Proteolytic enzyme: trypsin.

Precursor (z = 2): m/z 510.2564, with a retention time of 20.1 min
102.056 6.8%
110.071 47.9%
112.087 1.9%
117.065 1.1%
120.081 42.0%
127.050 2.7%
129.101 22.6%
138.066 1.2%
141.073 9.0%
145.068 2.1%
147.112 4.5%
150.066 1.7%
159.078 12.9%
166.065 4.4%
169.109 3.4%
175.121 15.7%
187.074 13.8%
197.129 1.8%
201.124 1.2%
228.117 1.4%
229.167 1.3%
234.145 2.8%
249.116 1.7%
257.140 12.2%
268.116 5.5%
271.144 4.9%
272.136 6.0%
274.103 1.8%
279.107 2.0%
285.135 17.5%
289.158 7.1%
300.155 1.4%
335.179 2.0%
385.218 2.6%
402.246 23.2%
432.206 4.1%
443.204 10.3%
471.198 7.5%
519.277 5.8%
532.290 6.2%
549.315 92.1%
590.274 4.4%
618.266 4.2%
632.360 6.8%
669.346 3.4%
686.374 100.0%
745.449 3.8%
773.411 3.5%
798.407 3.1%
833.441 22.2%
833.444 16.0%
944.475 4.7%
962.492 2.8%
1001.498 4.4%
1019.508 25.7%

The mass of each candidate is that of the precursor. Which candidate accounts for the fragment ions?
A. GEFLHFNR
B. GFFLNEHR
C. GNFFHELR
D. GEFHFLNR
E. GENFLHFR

D, sequence GEFHFLNR. How many b and y ions match? 6 for A, 2 for B, 2 for C, 10 for D and 4 for E.

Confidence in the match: 0.99
Labelled peaks:
| m/z | ion |
|---|---|
| 102.056 | imm(E) |
| 110.071 | imm(H) |
| 112.087 | imm(R-NH3) |
| 120.081 | imm(F) |
| 159.078 | a2 |
| 175.121 | y1 |
| 187.074 | b2 |
| 257.140 | int. FH-CO |
| 272.136 | y2-NH3 |
| 285.135 | int. FH |
| 289.158 | y2 |
| 335.179 | y5-NH3^2 |
| 385.218 | y3-NH3 |
| 402.246 | y3 |
| 432.206 | int. FHF |
| 443.204 | a4 |
| 471.198 | b4 |
| 532.290 | y4-NH3 |
| 549.315 | y4 |
| 590.274 | a5 |
| 618.266 | b5 |
| 669.346 | y5-NH3 |
| 686.374 | y5 |
| 833.441 | y6 |
| 944.475 | y7-H2O |
| 962.492 | y7 |
| 1019.508 | precursor |